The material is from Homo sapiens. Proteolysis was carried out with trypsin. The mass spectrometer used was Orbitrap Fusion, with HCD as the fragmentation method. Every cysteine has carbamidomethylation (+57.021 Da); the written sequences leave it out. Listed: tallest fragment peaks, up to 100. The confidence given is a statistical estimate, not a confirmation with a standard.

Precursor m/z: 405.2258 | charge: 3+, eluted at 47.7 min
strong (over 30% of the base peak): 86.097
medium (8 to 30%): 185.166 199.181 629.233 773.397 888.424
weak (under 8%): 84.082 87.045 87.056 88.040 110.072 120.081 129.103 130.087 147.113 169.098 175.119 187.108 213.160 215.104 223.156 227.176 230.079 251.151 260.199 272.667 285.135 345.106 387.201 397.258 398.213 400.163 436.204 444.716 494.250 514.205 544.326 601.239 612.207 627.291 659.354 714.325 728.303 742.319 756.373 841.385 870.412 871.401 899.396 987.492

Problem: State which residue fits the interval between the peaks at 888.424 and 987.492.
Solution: A gap of 99.068 fits valine (V), residue mass 99.068.

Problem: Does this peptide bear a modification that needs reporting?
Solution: No modifications to list.

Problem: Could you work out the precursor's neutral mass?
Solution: 1212.656 Da = 3 × (m/z − 1.00728).

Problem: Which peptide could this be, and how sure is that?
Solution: ILVDNDFHIK (99%)

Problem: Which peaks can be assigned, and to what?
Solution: imm. K-NH3 at 84.08, imm. L/I at 86.10, imm. N at 87.06, imm. D at 88.04, imm. H at 110.07, imm. F at 120.08, y1-H2O at 129.10, y1-NH3 at 130.09, y1 at 147.11, int. LV-CO at 185.17, int. VD-CO at 187.11, a2 at 199.18, int. LV at 213.16, int. VD at 215.10, int. HI-CO at 223.16, b2 at 227.18, int. DN at 230.08, int. HI at 251.15, y2 at 260.20, y4^2+ at 272.67, int. FH at 285.14, int. DND at 345.11, y6^2+ at 387.20, y3 at 397.26, int. DFH at 400.16, y7-NH3^2+ at 436.20, y7^2+ at 444.72, y8^2+ at 494.25, int. NDFH at 514.21, y4 at 544.33, y5 at 659.35, y6-NH3 at 756.37, y6 at 773.40, y7-H2O at 870.41, y7-NH3 at 871.40, y7 at 888.42, y8 at 987.49

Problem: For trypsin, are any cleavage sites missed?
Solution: Missed cleavages: none.